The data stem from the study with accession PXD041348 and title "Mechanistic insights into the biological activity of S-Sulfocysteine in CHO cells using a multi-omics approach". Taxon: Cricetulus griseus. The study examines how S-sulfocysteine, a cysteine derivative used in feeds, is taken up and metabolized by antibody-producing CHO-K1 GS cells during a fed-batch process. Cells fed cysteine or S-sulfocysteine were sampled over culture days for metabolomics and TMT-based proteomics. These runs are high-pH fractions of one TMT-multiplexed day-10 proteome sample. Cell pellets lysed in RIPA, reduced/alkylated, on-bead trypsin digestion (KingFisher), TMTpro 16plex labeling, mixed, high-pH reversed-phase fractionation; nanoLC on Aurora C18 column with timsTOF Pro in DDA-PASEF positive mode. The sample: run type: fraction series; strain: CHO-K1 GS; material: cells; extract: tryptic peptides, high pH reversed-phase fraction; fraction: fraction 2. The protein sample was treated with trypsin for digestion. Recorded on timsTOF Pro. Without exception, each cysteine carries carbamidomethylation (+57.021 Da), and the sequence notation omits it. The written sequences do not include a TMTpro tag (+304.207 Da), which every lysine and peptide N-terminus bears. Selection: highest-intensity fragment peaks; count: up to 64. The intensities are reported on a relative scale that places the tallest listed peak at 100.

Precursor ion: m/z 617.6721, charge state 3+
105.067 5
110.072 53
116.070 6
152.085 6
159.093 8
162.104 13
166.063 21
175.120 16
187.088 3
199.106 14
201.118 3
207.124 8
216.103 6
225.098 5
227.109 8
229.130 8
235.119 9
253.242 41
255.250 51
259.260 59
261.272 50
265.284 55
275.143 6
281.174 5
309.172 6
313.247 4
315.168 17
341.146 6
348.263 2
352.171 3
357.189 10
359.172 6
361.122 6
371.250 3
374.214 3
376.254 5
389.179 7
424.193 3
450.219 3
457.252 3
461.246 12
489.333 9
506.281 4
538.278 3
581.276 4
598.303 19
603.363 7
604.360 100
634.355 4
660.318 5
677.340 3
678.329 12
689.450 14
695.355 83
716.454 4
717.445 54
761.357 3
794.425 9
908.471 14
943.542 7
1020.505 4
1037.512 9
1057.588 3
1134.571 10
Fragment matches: 175.120 is y1+ +R, 374.214 is y3+ +QA, 461.246 is y4+ +S, 598.303 is y5+ +H, 695.355 is y6+ +P, 794.425 is y7+ +V, 908.471 is y8+ +N, 1037.512 is y9+ +E, 1134.571 is y10+ +P, 376.254 is b1+ +A, 489.333 is b2+ +I, 604.360 is b3+ +D, 717.445 is b4+ +I, 943.542 is b6+ +PE, 1057.588 is b7+ +N, 229.130 is y2-NH3+, 357.189 is y3-NH3+, 581.276 is y5-NH3+, 677.340 is y6-H2O+, 678.329 is y6-NH3+, 348.263 is a1+, 689.450 is a4+, 207.124 is int(PH-CO), 225.098 is int(HS), 235.119 is int(PH), 341.146 is int(PEN), 424.193 is int(HSQA), 110.072 is immonium H
Likeliest peptide: AIDIPENVPHSQAR (99%)
Chemical formula: C74[13C]7H132N22[15N]2O25
Mass error: -1.4 ppm
Explained intensity: 52%
Cleavages seen: 12 of 13
Measured neutral mass: 1849.994 Da